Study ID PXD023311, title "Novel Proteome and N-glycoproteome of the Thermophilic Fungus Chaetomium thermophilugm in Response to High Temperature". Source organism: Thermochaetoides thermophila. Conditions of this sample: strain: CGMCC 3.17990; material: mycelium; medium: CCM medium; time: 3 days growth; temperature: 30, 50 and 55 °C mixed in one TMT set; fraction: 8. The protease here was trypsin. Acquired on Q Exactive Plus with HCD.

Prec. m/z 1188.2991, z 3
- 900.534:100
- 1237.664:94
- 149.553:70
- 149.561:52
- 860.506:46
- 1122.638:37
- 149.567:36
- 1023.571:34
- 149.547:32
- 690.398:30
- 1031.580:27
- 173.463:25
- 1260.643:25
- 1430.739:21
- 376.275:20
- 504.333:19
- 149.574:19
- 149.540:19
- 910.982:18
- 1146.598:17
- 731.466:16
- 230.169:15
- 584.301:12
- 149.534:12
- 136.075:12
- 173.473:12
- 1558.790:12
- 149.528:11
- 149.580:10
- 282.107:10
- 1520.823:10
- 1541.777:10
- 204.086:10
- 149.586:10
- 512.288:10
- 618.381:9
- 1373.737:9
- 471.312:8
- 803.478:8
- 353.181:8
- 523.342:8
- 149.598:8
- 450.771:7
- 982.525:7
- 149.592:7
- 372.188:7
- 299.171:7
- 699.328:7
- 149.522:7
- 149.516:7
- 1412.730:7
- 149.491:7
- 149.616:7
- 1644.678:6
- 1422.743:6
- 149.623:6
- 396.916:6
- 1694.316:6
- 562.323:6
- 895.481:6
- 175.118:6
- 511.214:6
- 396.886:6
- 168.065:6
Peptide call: (tmt)-GIAFLEYVDPSVSNVAIQGLNDMPLGEQK(tmt)
Estimated probability: 99%
Formula: C154[13C]8H258N36[15N]2O49S | Precursor error: -1.1 ppm | Intensity explained: 55% | Bonds covered: 19 of 28 | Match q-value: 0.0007 | Observed mass: 3561.875 Da | Order not fixed by the main ion series: G1-A3, P10-V12, S13-I17, G26-E27
Fragment ions:
mz,ion
900.534,y6+
1237.664,b9+
860.506,b6+
1122.638,b8+
1023.571,b7+
690.398,y4+
1031.580,y7+
1260.643,y9+
1430.739,y11+
376.275,y1+
504.333,y2+
1146.598,y8+
731.466,b5+
230.169,whole tag
584.301,int. PSVSNV
136.075,imm. Y
1558.790,y12+
1520.823,b12+
1541.777,y12-NH3+
618.381,b4+
1373.737,y10+
471.312,b3+
803.478,y5+
450.771,y6++
372.188,int. SNVA
299.171,int. IQG
1412.730,y11-H2O+